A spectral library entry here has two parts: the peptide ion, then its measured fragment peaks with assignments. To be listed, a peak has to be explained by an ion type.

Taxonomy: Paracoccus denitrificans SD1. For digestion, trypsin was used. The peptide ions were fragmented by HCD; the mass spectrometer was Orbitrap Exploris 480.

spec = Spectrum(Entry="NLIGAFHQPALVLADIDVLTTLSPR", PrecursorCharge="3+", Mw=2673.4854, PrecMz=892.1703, mass_to_charge=[185.129, 185.165, 200.139, 201.123, 213.160, 228.134, 229.118, 255.145, 272.172, 282.180, 298.176, 300.155, 328.188, 341.220, 344.145, 359.203, 399.224, 415.182, 472.290, 516.771, 525.280, 573.335, 581.821, 622.842, 631.355, 674.383, 687.894, 723.415, 723.916, 753.406, 780.929, 787.467, 837.467, 881.463, 886.536, 894.983, 935.508, 944.520, 983.549, 1001.557, 1049.552, 1114.645, 1145.612, 1149.650, 1162.636, 1229.674, 1261.708, 1282.699, 1300.711, 1374.788, 1413.799, 1445.831, 1512.871, 1560.853, 1561.845, 1794.029], RelativeIntensity=[8, 6, 36, 9, 11, 32, 6, 7, 45, 4, 3, 18, 6, 25, 5, 66, 12, 9, 20, 3, 26, 31, 33, 6, 45, 73, 18, 9, 9, 3, 20, 64, 6, 30, 32, 14, 7, 6, 6, 100, 24, 27, 3, 3, 48, 47, 50, 3, 41, 12, 22, 6, 6, 12, 13, 3], ann=["internal AL", "internal LV-CO", "a2", "internal LS", "internal LV", "b2", "internal DI", "y2-NH3", "y2", "internal PAL", "internal LSP", "internal LAD", "internal IDV", "b3", "internal DID", "y3", "internal VLAD", "internal ADID", "y4", "b10-NH3++", "b10++", "y5", "b11++", "b12-NH3++", "b12++", "y6", "b13++", "b14++", "b14++ 13C", "b7", "b15++", "y7", "b16++", "b8", "y8", "b17++", "b18-H2O++", "b18++", "y9-H2O", "y9", "b10", "y10", "b11-NH3", "b22-H2O++", "b11", "y11", "b12", "y12-H2O", "y12", "b13", "y13", "b14", "y14", "b15", "b15 13C", "y17"])
Assignment confidence: confident

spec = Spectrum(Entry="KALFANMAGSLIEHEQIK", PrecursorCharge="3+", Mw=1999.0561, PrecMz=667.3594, mass_to_charge=[147.113, 157.133, 182.129, 183.113, 185.128, 186.087, 191.118, 200.140, 201.123, 218.096, 219.113, 233.165, 246.090, 260.197, 261.159, 267.108, 295.213, 296.196, 313.222, 317.128, 327.682, 332.196, 333.156, 371.230, 383.197, 388.254, 395.167, 424.229, 448.745, 460.293, 487.251, 496.260, 505.287, 517.297, 524.210, 531.333, 548.800, 577.318, 612.834, 628.351, 645.372, 654.356, 661.352, 661.683, 735.372, 742.391, 759.382, 762.384, 765.388, 770.893, 776.413, 783.399, 806.911, 835.923, 844.430, 847.450, 870.943, 887.445, 896.483, 900.966, 904.471, 927.984, 936.485, 973.493, 991.503, 1009.570, 1086.575, 1096.609, 1104.586, 1153.622, 1217.677, 1224.663, 1355.706, 1469.745], RelativeIntensity=[32, 28, 9, 11, 20, 15, 4, 15, 8, 7, 11, 15, 10, 16, 12, 10, 12, 8, 19, 14, 16, 16, 22, 10, 12, 16, 4, 12, 24, 16, 8, 8, 12, 28, 9, 14, 9, 16, 12, 22, 42, 66, 9, 19, 11, 9, 8, 7, 18, 31, 38, 100, 9, 9, 27, 12, 17, 7, 80, 24, 22, 11, 12, 31, 42, 26, 12, 18, 31, 76, 7, 40, 12, 9], ann=["y1", "internal AL-CO", "b2-H2O", "b2-NH3", "internal AL", "internal AN", "internal FA-CO", "b2", "internal SL", "internal NM-CO", "internal FA", "internal LF-CO", "internal NM", "y2", "internal LF", "internal EH", "b3-H2O", "b3-NH3", "b3", "internal ANM", "y5++", "internal ALF", "internal FAN", "y3-NH3", "y6-H2O++", "y3", "internal HEQ", "b8++", "y7++", "b4", "b10-H2O++", "b10++", "y8++", "y4", "internal EHEQ", "b5", "y9++", "y10++", "y11++", "b6-NH3", "b6", "y5", "prec-H2O+++", "prec-NH3+++", "y13++", "b14++", "b7-NH3", "y14-NH3++", "y6-H2O", "y14++", "b7", "y6", "b15++", "y15-NH3++", "y15++", "b8", "b16++", "b9-NH3", "y7", "y16++", "b9", "y17-NH3++", "y17++", "b10-H2O", "b10", "y8", "b11-H2O", "y9", "b11", "y10", "b12", "y11", "y12", "y13"])
Assignment confidence: confident

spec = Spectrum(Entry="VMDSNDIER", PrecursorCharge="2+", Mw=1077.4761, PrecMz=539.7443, mass_to_charge=[84.045, 86.097, 87.056, 102.055, 104.053, 175.119, 203.121, 231.115, 247.074, 304.162, 346.142, 417.246, 532.272, 646.318, 733.346, 830.362, 831.356, 848.374, 979.415], RelativeIntensity=[13, 35, 9, 4, 45, 29, 100, 19, 6, 3, 4, 13, 10, 5, 33, 3, 4, 100, 40], ann=["Imm-E-H2O", "Imm-L/I", "Imm-N", "Imm-E", "Imm-M", "y1", "a2", "b2", "internal MD", "y2", "b3", "y3", "y4", "y5", "y6", "y7-H2O", "y7-NH3", "y7", "y8"])
Assignment confidence: confident

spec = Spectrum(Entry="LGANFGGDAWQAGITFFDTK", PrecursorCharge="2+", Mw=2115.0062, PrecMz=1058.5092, mass_to_charge=[147.113, 159.092, 171.112, 186.088, 234.124, 242.150, 243.109, 248.160, 249.124, 262.119, 328.199, 339.166, 356.192, 363.187, 377.146, 390.177, 430.173, 475.266, 486.235, 503.260, 510.255, 543.258, 600.279, 657.324, 714.323, 715.308, 740.359, 758.371, 785.358, 786.341, 803.374, 871.454, 928.477, 989.451, 999.516, 1049.991, 1109.562, 1110.551, 1117.505, 1127.574, 1188.552, 1228.532, 1313.652, 1358.648, 1384.691, 1499.716, 1556.739, 1613.762, 1760.835], RelativeIntensity=[13, 5, 21, 10, 10, 14, 12, 49, 4, 8, 5, 8, 34, 34, 4, 13, 3, 15, 20, 20, 43, 12, 4, 43, 3, 15, 5, 100, 9, 14, 9, 11, 76, 10, 89, 5, 5, 38, 10, 54, 8, 4, 58, 5, 48, 17, 34, 91, 26], ann=["y1", "Imm-W", "b2", "internal AN", "internal NF-CO", "b3", "internal GAN", "y2", "internal TF", "internal NF", "a4", "b4-NH3", "b4", "y3", "internal FGGD", "internal GANF", "internal GDAW", "a5", "b5-NH3", "b5", "y4", "b6-NH3", "b7-NH3", "y5", "b8-H2O", "b8-NH3", "y6-H2O", "y6", "b9-H2O", "b9-NH3", "b9", "y7", "y8", "b10", "y9", "prec-NH3++", "y10-H2O", "y10-NH3", "b11", "y10", "b12", "b13-NH3", "y11", "b14", "y12", "y13", "y14", "y15", "y16"])
Assignment confidence: confident